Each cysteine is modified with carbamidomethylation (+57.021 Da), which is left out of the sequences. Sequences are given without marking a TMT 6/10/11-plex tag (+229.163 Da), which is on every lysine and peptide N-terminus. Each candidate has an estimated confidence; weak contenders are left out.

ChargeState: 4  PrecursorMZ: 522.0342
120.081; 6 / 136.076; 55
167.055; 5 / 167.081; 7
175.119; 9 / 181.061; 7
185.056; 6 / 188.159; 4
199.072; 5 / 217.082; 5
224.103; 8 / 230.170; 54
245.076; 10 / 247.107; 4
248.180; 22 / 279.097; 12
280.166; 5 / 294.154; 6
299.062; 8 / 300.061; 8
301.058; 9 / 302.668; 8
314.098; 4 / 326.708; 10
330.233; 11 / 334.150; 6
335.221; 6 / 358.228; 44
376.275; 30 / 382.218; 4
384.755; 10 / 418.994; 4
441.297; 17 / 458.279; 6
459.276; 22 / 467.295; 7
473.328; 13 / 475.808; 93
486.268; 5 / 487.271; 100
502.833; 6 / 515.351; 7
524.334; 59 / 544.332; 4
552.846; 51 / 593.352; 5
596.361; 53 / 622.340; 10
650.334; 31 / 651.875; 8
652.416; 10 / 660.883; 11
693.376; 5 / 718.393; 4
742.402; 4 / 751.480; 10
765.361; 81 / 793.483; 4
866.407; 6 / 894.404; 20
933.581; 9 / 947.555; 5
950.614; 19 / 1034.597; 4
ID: QEYDESGPS[Dehydrated]IVHRK
Conf.: 0.90
Modifications: dehydration on S9; Chemical formula: C86[13C]8H147N23[15N]2O28; Precursor error: +1.0 ppm; Share of listed intensity explained: 83%; Bonds covered: 12 of 13; Order taken from the database: H12-R13
Peak labels: [(376.275, "y(1)"), (335.221, "y(3)^2+"), (384.755, "y(4)^2+"), (441.297, "y(5)^2+"), (950.614, "y(6)"), (475.808, "y(6)^2+"), (524.334, "y(7)^2+"), (552.846, "y(8)^2+"), (596.361, "y(9)^2+"), (660.883, "y(10)^2+"), (718.393, "y(11)^2+"), (358.228, "b(1)"), (487.271, "b(2)"), (650.334, "b(3)"), (765.361, "b(4)"), (894.404, "b(5)"), (515.351, "y(2)-17"), (326.708, "y(3)-17^2+"), (751.480, "y(4)-17"), (933.581, "y(6)-17"), (467.295, "y(6)-17^2+"), (544.332, "y(8)-17^2+"), (651.875, "y(10)-18^2+"), (330.233, "a(1)"), (459.276, "a(2)"), (622.340, "a(3)"), (866.407, "a(5)"), (167.081, "int(PS[Dehydrated])"), (199.072, "int(ES-18)"), (217.082, "int(ES)"), (224.103, "int(GPS[Dehydrated])"), (245.076, "int(DE)"), (279.097, "int(YD)"), (280.166, "int(PS[Dehydrated]I)"), (136.076, "immonium Y"), (230.170, "cleaved tag")]

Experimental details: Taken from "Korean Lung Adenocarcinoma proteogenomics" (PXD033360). This one is from Homo sapiens. Conditions of this sample: material: lung tissue; clinical group: never-smoker lung adenocarcinoma without EGFR or ALK alteration; extract: tryptic peptides, high-pH reversed-phase fraction, global proteome; fraction: 19. The proteins underwent trypsin digestion. Mass spectrometer Q Exactive, fragmentation HCD.